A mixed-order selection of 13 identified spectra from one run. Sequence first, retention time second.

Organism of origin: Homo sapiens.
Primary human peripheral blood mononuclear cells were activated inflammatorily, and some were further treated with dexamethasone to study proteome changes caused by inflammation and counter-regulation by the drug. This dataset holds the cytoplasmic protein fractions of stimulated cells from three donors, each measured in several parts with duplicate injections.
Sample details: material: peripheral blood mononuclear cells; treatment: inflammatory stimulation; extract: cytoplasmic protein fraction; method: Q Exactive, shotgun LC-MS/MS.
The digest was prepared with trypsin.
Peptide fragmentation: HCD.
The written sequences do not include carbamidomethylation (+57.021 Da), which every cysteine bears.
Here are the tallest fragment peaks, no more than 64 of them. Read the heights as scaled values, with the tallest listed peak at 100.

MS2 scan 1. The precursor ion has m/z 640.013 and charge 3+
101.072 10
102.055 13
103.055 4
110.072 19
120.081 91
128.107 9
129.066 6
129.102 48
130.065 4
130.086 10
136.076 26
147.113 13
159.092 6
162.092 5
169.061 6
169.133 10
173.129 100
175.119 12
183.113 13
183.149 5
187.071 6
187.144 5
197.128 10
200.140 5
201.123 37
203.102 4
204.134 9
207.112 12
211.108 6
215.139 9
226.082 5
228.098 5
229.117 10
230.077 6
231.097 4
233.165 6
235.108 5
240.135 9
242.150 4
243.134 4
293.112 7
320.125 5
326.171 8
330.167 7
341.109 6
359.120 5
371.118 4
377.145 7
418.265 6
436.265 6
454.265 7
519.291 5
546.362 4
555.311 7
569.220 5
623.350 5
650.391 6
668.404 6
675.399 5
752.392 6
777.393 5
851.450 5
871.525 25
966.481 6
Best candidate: SIEVENDFLPVEKTIGK (prob. 0.99)
Peak labels:
- y1, 147.11
- y2, 204.13
- y4, 418.27
- y5, 546.36
- y6, 675.40
- y8, 871.53
- y8 2+, 436.27
- b2, 201.12
- b3, 330.17
- y1-H2O, 129.10
- y1-NH3, 130.09
- b2-H2O, 183.11
- a2, 173.13
- internal PV-CO, 169.13
- internal TI-CO, 187.14
- internal PV, 197.13
- internal EV-H2O, 211.11
- internal TI, 215.14
- internal EV, 229.12
- internal ND, 230.08
- internal IE, 243.13
- internal PVE, 326.17
- internal END-H2O, 341.11
- internal END, 359.12
- internal NDF, 377.15
- internal PVEK, 454.27
- internal PVEKT, 555.31
- E immonium, 102.06
- F immonium, 120.08
Elution time: 159.1 minutes

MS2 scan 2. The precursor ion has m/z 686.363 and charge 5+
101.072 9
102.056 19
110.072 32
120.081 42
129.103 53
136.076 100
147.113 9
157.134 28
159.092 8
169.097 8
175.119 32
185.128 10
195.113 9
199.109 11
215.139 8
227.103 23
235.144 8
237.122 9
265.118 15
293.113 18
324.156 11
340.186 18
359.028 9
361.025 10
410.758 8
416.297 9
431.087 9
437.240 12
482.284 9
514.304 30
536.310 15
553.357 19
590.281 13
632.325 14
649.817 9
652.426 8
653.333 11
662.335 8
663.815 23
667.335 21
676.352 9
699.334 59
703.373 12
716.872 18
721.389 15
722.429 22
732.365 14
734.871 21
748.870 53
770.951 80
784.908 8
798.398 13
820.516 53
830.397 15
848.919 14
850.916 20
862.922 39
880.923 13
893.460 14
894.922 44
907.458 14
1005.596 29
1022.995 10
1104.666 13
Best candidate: RFGRDM(+15.99)ETIGFAVYEVPPELVGQPAVHLKR (prob. 0.99)
Peak labels:
- y1, 175.12
- y3, 416.30
- y4, 553.36
- y5, 652.43
- y7, 820.52
- y7 2+, 410.76
- y9, 1005.60
- y10, 1104.67
- y13 2+, 722.43
- y14 2+, 770.95
- y14 3+, 514.30
- b5, 632.33
- b10 2+, 590.28
- b11 2+, 663.82
- b12 2+, 699.33
- b13 2+, 748.87
- b14 2+, 830.40
- b15 2+, 894.92
- internal PA, 169.10
- internal PP, 195.11
- internal PE-CO, 199.11
- internal TI, 215.14
- internal PE, 227.10
- internal YE-CO, 265.12
- internal YE, 293.11
- internal PPE, 324.16
- internal PEL, 340.19
- internal PPEL, 437.24
- internal PPELV, 536.31
- Q immonium, 101.07
- E immonium, 102.06
- H immonium, 110.07
- F immonium, 120.08
- Y immonium, 136.08
Elution time: 169.2 minutes

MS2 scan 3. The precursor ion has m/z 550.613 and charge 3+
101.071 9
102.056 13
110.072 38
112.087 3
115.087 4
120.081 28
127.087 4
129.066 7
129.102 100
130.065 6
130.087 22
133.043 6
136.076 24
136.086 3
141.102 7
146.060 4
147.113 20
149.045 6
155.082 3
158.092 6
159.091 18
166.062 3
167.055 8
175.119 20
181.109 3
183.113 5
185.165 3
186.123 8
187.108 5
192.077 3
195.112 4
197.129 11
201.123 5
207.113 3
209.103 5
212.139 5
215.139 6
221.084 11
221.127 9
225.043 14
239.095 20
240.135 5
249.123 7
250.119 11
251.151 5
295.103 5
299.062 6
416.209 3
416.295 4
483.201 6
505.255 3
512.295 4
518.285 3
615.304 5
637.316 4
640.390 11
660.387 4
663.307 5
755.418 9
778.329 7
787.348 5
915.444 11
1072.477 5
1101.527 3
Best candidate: KTFTAWCN(+0.98)SHLRK (prob. 0.99)
Peak labels:
- y1, 147.11
- y3, 416.30
- y5, 640.39
- y6, 755.42
- y7, 915.44
- y8, 1101.53
- y10 2+, 637.32
- y1-H2O, 129.10
- y1-NH3, 130.09
- b2-H2O, 212.14
- H immonium, 110.07
- R-NH3 immonium, 112.09
- F immonium, 120.08
- C(cam) immonium, 133.04
- W immonium, 159.09
Elution time: 39.1 minutes

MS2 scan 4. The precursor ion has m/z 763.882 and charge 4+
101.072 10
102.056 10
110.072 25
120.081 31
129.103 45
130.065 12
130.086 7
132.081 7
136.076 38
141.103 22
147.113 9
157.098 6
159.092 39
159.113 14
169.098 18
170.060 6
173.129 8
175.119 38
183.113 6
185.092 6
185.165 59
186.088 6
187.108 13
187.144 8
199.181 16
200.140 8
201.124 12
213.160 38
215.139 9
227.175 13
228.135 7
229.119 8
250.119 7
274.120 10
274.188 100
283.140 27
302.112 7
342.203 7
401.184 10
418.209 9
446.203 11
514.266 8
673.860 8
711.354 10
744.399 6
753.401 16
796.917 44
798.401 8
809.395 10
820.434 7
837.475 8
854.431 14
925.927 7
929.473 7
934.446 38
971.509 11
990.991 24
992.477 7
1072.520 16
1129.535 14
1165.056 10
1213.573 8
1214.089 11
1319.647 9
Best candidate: VLIDWPANYLCDSPSHVRGQQVQDVR (prob. 0.99)
Peak labels:
- y1, 175.12
- y2, 274.19
- y6, 744.40
- y8, 929.47
- y13 2+, 753.40
- y14 2+, 796.92
- y15 2+, 854.43
- y16 2+, 934.45
- y17 2+, 990.99
- y18 2+, 1072.52
- y19 2+, 1129.54
- y20 2+, 1165.06
- y21 3+, 809.40
- b2, 213.16
- b16-H2O 2+, 925.93
- a2, 185.17
- internal PA-CO, 141.10
- internal SP-CO, 157.10
- internal PA, 169.10
- internal SP, 185.09
- internal AN, 186.09
- internal LI-CO, 199.18
- internal QV-CO, 200.14
- internal ID-CO, 201.12
- internal LI, 227.18
- internal QV, 228.14
- internal ID, 229.12
- internal LC, 274.12
- internal PAN, 283.14
- internal DW, 302.11
- internal LID, 342.20
- internal PANY, 446.20
- Q immonium, 101.07
- H immonium, 110.07
- Y immonium, 136.08
- W immonium, 159.09
Elution time: 164.9 minutes

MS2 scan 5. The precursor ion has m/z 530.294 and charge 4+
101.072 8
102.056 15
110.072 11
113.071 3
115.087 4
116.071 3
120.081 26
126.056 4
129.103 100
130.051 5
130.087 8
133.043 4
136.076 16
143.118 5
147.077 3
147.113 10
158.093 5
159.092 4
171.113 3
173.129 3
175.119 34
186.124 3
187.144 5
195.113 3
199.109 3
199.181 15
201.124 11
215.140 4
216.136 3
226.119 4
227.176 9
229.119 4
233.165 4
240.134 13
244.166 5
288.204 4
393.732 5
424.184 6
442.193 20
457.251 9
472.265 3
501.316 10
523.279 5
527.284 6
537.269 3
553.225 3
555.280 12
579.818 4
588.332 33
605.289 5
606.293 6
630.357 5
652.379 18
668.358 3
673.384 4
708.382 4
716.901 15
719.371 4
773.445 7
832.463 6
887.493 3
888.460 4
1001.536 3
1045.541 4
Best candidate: ESKDILEKLFEREPTKR (prob. 0.99)
Peak labels:
- y1, 175.12
- y4, 501.32
- y5, 630.36
- y6 2+, 393.73
- y9 2+, 588.33
- y10 2+, 652.38
- y11 2+, 716.90
- y12 2+, 773.45
- y14 2+, 887.49
- b8 2+, 472.27
- y1-NH3, 158.09
- y8-NH3, 1045.54
- y8-NH3 2+, 523.28
- y9-NH3 2+, 579.82
- y11-NH3 2+, 708.38
- b4-H2O, 442.19
- b5-H2O, 555.28
- b6-H2O, 668.36
- a1, 102.06
- F immonium, 120.08
Elution time: 108.9 minutes

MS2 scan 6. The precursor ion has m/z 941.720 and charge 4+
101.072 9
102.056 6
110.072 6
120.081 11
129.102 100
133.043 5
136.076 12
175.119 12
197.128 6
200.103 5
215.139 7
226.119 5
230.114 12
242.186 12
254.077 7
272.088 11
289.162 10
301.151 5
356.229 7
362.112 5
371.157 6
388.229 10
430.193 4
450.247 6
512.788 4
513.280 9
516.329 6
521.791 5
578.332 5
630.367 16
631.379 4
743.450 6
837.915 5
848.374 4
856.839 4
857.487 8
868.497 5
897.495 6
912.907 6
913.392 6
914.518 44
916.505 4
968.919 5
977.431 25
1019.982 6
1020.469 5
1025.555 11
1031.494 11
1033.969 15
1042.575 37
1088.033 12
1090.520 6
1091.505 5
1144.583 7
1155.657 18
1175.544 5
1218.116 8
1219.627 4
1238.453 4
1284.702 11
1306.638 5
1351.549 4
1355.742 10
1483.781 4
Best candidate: LKNSCISEEERDAYEELLTQAEIQGNINKVNR (prob. 0.98)
Peak labels:
- y1, 175.12
- y2, 289.16
- y3, 388.23
- y4, 516.33
- y5, 630.37
- y6, 743.45
- y7, 857.49
- y8, 914.52
- y9, 1042.58
- y9 2+, 521.79
- y10, 1155.66
- y10 2+, 578.33
- y11, 1284.70
- y12, 1355.74
- b2, 242.19
- b3, 356.23
- b15 2+, 912.91
- b16 2+, 977.43
- b17 2+, 1033.97
- b18 2+, 1090.52
- y8-NH3, 897.50
- y9-NH3, 1025.56
- y9-NH3 2+, 513.28
- b16-NH3 2+, 968.92
- internal LT-H2O, 197.13
- internal QA, 200.10
- internal LT, 215.14
- internal TQ, 230.11
- internal TQA, 301.15
- internal NSC, 362.11
- internal TQAE, 430.19
- Q immonium, 101.07
- E immonium, 102.06
- C(cam) immonium, 133.04
- Y immonium, 136.08
Elution time: 181.3 minutes

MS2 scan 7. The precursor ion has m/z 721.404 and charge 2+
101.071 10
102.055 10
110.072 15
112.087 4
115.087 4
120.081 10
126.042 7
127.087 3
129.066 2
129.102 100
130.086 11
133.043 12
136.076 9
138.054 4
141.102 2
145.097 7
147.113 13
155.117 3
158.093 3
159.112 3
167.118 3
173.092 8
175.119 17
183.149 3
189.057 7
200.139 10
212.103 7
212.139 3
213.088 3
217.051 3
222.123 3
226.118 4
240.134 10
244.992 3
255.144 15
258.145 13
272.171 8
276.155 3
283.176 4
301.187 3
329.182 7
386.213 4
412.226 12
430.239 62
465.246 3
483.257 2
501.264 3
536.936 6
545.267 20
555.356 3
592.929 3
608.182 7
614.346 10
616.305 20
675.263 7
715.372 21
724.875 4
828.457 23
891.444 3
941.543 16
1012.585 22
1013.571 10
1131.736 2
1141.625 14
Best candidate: TAKEALLVAN(+0.98)GTPR (prob. 0.99)
Peak labels:
- y1, 175.12
- y2, 272.17
- y4, 430.24
- y5, 545.27
- y6, 616.31
- y7, 715.37
- y8, 828.46
- y9, 941.54
- y11, 1141.63
- b2, 173.09
- b3, 301.19
- b5, 501.26
- b6, 614.35
- y1-NH3, 158.09
- y2-NH3, 255.14
- b3-H2O, 283.18
- b5-H2O, 483.26
- a2, 145.10
- internal AK, 200.14
- internal KE-H2O, 240.13
- internal KE, 258.15
- internal AKE, 329.18
- E immonium, 102.06
- R-NH3 immonium, 112.09
Elution time: 53.2 minutes

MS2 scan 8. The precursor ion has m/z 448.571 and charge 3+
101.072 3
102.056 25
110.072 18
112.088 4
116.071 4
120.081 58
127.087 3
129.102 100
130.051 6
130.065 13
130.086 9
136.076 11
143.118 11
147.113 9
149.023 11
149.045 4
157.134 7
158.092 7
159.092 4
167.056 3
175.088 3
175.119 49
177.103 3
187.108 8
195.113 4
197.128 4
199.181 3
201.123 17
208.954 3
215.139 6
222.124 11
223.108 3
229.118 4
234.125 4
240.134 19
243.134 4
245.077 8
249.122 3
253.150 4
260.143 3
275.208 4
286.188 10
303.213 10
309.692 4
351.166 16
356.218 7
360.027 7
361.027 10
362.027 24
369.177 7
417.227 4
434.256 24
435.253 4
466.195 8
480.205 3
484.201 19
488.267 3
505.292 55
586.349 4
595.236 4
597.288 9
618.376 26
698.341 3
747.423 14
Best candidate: (-17.03)-QKEDLELAMKR (prob. 0.99)
Peak labels:
- y1, 175.12
- y2, 303.21
- y3, 434.26
- y4, 505.29
- y4 2+, 253.15
- y5, 618.38
- y5 2+, 309.69
- y6, 747.42
- y8 2+, 488.27
- b2, 240.13
- b3, 369.18
- b4, 484.20
- b5, 597.29
- y1-NH3, 158.09
- y2-NH3, 286.19
- y3-NH3, 417.23
- b2-H2O, 222.12
- b2-NH3, 223.11
- b3-H2O, 351.17
- b4-H2O, 466.20
- internal LEL, 356.22
- Q immonium, 101.07
- E immonium, 102.06
- R-NH3 immonium, 112.09
Elution time: 72.1 minutes

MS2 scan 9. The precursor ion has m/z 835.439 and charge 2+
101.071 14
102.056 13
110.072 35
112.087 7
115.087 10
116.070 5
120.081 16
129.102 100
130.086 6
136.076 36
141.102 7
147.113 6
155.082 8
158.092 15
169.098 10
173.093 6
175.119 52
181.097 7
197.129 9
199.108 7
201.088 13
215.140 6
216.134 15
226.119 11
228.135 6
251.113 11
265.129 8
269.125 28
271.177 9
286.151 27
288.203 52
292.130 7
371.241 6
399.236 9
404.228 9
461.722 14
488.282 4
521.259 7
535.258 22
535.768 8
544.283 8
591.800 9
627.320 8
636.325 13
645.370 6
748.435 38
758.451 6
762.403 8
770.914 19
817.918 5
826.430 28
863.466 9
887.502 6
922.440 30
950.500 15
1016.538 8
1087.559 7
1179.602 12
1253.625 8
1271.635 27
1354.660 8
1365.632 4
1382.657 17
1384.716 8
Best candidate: ERLPSHSDFLAELR (prob. 0.99)
Peak labels:
- y1, 175.12
- y2, 288.20
- y4, 488.28
- y6, 748.44
- y7, 863.47
- y8, 950.50
- y9, 1087.56
- y9 2+, 544.28
- y11, 1271.64
- y11 2+, 636.33
- y12, 1384.72
- y13 2+, 770.91
- b2, 286.15
- b3, 399.24
- b8, 922.44
- b8 2+, 461.72
- b9 2+, 535.26
- b10 2+, 591.80
- b11, 1253.63
- b11 2+, 627.32
- b12, 1382.66
- y1-NH3, 158.09
- y2-NH3, 271.18
- y9-NH3 2+, 535.77
- y13-NH3 2+, 762.40
- b2-NH3, 269.13
- b12-NH3, 1365.63
- a1, 102.06
- a3, 371.24
- precursor-H2O 2+, 826.43
- internal AE-CO, 173.09
- internal AE, 201.09
- H immonium, 110.07
- R-NH3 immonium, 112.09
- F immonium, 120.08
Elution time: 112.2 minutes

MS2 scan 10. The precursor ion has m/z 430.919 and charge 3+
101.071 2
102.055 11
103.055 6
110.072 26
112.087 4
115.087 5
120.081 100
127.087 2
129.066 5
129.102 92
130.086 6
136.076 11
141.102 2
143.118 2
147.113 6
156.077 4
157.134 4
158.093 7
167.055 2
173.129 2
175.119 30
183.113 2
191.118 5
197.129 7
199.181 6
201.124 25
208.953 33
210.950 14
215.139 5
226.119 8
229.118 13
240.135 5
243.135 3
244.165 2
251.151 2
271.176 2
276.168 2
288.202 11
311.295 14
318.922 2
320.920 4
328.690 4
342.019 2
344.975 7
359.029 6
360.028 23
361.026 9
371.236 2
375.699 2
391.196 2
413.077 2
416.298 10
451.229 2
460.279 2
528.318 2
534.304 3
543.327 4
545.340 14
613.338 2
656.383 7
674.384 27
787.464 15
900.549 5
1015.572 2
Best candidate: FKDLIEEKLR (prob. 0.99)
Peak labels:
- y1, 175.12
- y2, 288.20
- y3, 416.30
- y4, 545.34
- y5, 674.38
- y6, 787.46
- y7, 900.55
- y8, 1015.57
- b2, 276.17
- b3, 391.20
- y1-NH3, 158.09
- y2-NH3, 271.18
- y4-NH3, 528.32
- y5-H2O 2+, 328.69
- E immonium, 102.06
- R-NH3 immonium, 112.09
- F immonium, 120.08
Elution time: 72.6 minutes

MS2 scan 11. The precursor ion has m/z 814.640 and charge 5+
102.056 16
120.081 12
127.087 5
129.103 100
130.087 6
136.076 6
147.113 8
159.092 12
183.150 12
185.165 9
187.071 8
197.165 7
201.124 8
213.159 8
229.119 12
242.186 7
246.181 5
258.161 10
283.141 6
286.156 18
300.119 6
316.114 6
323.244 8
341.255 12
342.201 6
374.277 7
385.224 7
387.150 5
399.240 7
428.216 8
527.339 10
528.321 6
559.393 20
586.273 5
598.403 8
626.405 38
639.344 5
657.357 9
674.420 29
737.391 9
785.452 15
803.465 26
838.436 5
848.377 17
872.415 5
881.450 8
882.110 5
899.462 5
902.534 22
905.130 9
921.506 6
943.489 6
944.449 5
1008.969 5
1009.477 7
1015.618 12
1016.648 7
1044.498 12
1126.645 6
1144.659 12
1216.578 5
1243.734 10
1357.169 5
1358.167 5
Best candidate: KLVWVPSDKSGFEPASLKEEVGEEAIVELVEN(+0.98)GKKVK (prob. 0.99)
Peak labels:
- y1, 147.11
- y2, 246.18
- y3, 374.28
- y5, 559.39
- y6, 674.42
- y7, 803.47
- y8, 902.53
- y9, 1015.62
- y10, 1144.66
- y11, 1243.73
- b2, 242.19
- b3, 341.26
- b4, 527.34
- b5, 626.41
- b13 2+, 737.39
- b18 3+, 657.36
- b23 3+, 838.44
- b24 3+, 881.45
- b25 3+, 905.13
- y1-H2O, 129.10
- y1-NH3, 130.09
- y7-H2O, 785.45
- y10-H2O, 1126.65
- b3-H2O, 323.24
- internal LV-CO, 185.17
- internal GE, 187.07
- internal SL, 201.12
- internal LV, 213.16
- internal EV, 229.12
- internal VW-CO, 258.16
- internal VW, 286.16
- internal PSD, 300.12
- internal GEE, 316.11
- internal IVE, 342.20
- internal VWV, 385.22
- internal GEEA, 387.15
- internal LVW, 399.24
- internal PSDK, 428.22
- E immonium, 102.06
- F immonium, 120.08
- W immonium, 159.09
Elution time: 195.4 minutes

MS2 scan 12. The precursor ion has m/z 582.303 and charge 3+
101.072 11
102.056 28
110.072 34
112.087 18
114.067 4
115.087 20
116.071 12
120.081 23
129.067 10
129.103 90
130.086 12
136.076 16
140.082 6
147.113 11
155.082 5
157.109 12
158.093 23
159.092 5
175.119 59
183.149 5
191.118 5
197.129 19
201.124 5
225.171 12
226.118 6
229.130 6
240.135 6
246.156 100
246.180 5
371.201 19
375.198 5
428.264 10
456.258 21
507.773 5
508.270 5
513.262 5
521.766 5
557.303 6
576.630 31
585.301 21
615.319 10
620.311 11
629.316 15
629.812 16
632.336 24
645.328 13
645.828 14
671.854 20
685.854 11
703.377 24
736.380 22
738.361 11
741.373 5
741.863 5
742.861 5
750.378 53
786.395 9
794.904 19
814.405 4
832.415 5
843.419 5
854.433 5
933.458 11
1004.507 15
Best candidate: RLGEERATEAGSLEAR (prob. 0.99)
Peak labels:
- y1, 175.12
- y2, 246.16
- y3, 375.20
- y6, 632.34
- y7, 703.38
- y8, 832.42
- y9, 933.46
- y10, 1004.51
- y12 2+, 645.33
- y14 2+, 738.36
- y15 2+, 794.90
- b4, 456.26
- b5, 585.30
- b6 2+, 371.20
- b9 2+, 521.77
- b12 2+, 629.32
- b13 2+, 685.85
- b14 2+, 750.38
- y1-H2O, 157.11
- y1-NH3, 158.09
- y2-NH3, 229.13
- y5-H2O, 557.30
- y6-NH3, 615.32
- y8-H2O, 814.41
- y15-NH3 2+, 786.40
- b9-NH3 2+, 513.26
- b12-H2O 2+, 620.31
- b14-H2O 2+, 741.37
- b14-NH3 2+, 741.86
- a4, 428.26
- precursor-NH3 3+, 576.63
- internal AG-CO, 101.07
- internal AG, 129.07
- internal SL, 201.12
- E immonium, 102.06
- R-NH3 immonium, 112.09
- b12 2+ isotope, 629.81
- y12 2+ isotope, 645.83
Elution time: 21.6 minutes

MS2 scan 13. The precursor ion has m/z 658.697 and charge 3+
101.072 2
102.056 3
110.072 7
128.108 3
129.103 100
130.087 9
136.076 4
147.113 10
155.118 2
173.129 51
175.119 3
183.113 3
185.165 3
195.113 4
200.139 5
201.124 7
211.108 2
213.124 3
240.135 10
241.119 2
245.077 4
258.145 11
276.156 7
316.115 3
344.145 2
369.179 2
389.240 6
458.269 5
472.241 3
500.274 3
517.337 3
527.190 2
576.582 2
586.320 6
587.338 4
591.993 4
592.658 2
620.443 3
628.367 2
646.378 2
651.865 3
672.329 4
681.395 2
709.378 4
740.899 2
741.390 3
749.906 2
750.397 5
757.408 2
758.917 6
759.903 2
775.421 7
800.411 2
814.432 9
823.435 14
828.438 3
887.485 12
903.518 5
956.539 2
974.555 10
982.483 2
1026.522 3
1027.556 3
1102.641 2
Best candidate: SIKEVDEAKAKEEKLEK (prob. 0.99)
Peak labels:
- y1, 147.11
- y2, 276.16
- y3, 389.24
- y4, 517.34
- y5, 646.38
- y6, 775.42
- y7, 903.52
- y8, 974.56
- y9, 1102.64
- y11 2+, 651.87
- y12 2+, 709.38
- y13 2+, 758.92
- y14 2+, 823.44
- y15 2+, 887.49
- y15 3+, 591.99
- b2, 201.12
- y1-H2O, 129.10
- y1-NH3, 130.09
- y2-H2O, 258.15
- y5-H2O, 628.37
- y6-H2O, 757.41
- y8-H2O, 956.54
- y13-H2O 2+, 749.91
- y13-NH3 2+, 750.40
- y14-H2O 2+, 814.43
- b2-H2O, 183.11
- a2, 173.13
- internal AK, 200.14
- internal DE, 245.08
- internal DEA, 316.12
- internal EVD, 344.15
- internal KEVD, 472.24
- internal EEKL, 500.27
- E immonium, 102.06
Elution time: 24.4 minutes